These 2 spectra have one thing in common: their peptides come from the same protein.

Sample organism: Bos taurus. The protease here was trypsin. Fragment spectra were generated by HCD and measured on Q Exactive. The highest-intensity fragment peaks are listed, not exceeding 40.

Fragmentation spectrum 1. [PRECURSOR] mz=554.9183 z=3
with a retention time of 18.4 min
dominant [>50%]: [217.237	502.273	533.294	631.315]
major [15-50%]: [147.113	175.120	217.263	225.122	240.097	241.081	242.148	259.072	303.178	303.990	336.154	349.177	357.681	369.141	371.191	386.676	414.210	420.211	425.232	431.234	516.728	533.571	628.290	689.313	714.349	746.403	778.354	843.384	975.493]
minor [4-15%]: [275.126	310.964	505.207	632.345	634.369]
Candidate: LQEQEQEM[Oxidation]EAQQR
Estimated confidence: 0.99
Assigned peaks: 175.12 y1 | 225.12 b2-NH3 | 242.15 b2 | 303.18 y2 | 371.19 b3 | 414.21 y3-NH3 | 431.23 y3 | 502.27 y4 | 628.29 b5 | 631.32 y5 | 714.35 y6-CH4SO | 778.35 y6
Another precursor seems to contribute: HHQASQTQNVIASDK (3+), giving 147.11 y1 | 275.13 b2 | 420.21 y4 | 533.29 y5 | 689.31 b6 | 746.40 y7

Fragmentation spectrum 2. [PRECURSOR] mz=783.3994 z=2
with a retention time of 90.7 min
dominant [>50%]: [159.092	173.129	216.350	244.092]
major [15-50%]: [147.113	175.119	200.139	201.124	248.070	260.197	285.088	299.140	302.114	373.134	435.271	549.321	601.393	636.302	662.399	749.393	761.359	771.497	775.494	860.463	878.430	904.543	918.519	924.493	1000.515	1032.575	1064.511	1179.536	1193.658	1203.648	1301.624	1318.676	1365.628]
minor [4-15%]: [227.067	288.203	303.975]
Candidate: DQEFQM[Oxidation]GLLEVIK
Estimated confidence: 0.99
Assigned peaks: 147.11 y1 | 227.07 b2-NH3 | 244.09 b2 | 260.20 y2 | 373.13 b3 | 601.39 y5 | 771.50 y7 | 1193.66 y10
Another precursor seems to contribute: SC[Carbamidomethyl]DGNQELLNFLR (2+), giving 175.12 y1 | 248.07 b2 | 288.20 y2 | 435.27 y3 | 662.40 y5 | 1203.65 y10 | 1318.68 y11

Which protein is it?
Guanylate binding protein family member 6 (LOC513659, F1N1I1).

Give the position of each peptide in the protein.
DQEFQMGLLEVIK (376-388), LQEQEQEMEAQQR (509-521).

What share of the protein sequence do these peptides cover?
The covered part amounts to 26 of 628 residues (4%).